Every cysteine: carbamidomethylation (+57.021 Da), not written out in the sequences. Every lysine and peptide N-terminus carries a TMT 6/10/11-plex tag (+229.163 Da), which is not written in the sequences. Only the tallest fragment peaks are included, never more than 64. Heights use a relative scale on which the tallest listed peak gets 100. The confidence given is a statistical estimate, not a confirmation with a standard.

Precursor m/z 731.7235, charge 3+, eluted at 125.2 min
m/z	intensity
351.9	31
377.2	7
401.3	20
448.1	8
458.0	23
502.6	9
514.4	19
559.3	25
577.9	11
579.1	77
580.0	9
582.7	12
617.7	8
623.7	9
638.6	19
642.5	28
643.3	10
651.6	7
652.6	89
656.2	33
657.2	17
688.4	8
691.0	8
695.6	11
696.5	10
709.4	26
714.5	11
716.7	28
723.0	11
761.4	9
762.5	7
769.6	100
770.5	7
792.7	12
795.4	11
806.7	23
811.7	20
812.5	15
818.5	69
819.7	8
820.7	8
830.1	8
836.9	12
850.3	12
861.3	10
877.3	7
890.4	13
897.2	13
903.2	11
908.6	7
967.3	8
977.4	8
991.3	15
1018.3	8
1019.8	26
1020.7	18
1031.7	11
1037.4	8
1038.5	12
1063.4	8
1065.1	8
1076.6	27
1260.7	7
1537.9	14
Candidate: KDVLIEFYAPWCGH
Estimated probability: 0.99
Lower-ranked matches: n/a
Modifications: only the fixed ones
Chemical formula: C98[13C]8H155N21[15N]2O25S
Theoretical neutral mass: 2192.1494 Da
Intensity explained: 51%
Bond coverage: 10 of 13
Specificity: one end was not made by the enzyme
Fragment ions: 351.9 = b2 2+, 401.3 = b3 2+, 458.0 = b4 2+, 514.4 = b5 2+, 559.3 = y4, 579.1 = b6 2+, 652.6 = b7 2+, 656.2 = y5, 657.2 = y5 M+1, 769.6 = b9 2+, 818.5 = b10 2+, 890.4 = y7, 991.3 = b12 2+, 1019.8 = b13 2+, 1037.4 = y8, 1537.9 = b9

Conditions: Sample organism: Homo sapiens. The proteins had been digested by trypsin. The instrument was Orbitrap Fusion Lumos, and the fragmentation method was CID. Fragment m/z values are accurate only to about 0.5.